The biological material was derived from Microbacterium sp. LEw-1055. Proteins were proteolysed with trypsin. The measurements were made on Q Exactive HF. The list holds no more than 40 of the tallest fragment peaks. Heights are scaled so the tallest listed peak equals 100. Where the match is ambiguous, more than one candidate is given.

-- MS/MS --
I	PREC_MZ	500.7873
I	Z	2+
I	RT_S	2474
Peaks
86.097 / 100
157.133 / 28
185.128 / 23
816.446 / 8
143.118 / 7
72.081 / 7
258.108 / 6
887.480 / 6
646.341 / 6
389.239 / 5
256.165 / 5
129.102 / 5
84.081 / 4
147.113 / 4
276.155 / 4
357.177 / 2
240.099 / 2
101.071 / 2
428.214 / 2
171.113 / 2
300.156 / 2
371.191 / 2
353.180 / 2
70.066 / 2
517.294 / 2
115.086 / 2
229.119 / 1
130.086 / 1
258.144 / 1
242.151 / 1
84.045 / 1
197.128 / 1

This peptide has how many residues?
It has 9 residues.

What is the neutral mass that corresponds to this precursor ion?
By the relation M = (m/z − 1.00728) × 2, M is 999.560 Da.

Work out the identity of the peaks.
- y1, 147.113
- y2, 276.155
- y3, 389.239
- y4, 517.294
- y5, 646.341
- y7, 816.446
- y8, 887.480
- b2, 185.128
- b3, 256.165
- y1-H2O, 129.102
- y1-NH3, 130.086
- y2-H2O, 258.144
- a2, 157.133
- int AV-CO, 143.118
- int AV, 171.113
- int VE, 229.119
- int EQ-H2O, 240.099
- int QI, 242.151
- int EQ, 258.108
- int AVE, 300.156
- int EQI-H2O, 353.180
- int VEQ, 357.177
- int EQI, 371.191
- int AVEQ, 428.214
- immonium V, 72.081
- immonium E-H2O, 84.045
- immonium K-NH3, 84.081
- immonium L/I, 86.097
- immonium Q, 101.071

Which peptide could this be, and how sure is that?
IAAVEQIEK
Estimated probability: 99%

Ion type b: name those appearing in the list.
b2 and b3.

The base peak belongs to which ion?
The ion observed at m/z 86.097 is immonium L/I. It represents the immonium ion of leucine or isoleucine.

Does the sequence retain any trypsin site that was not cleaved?
No site was missed.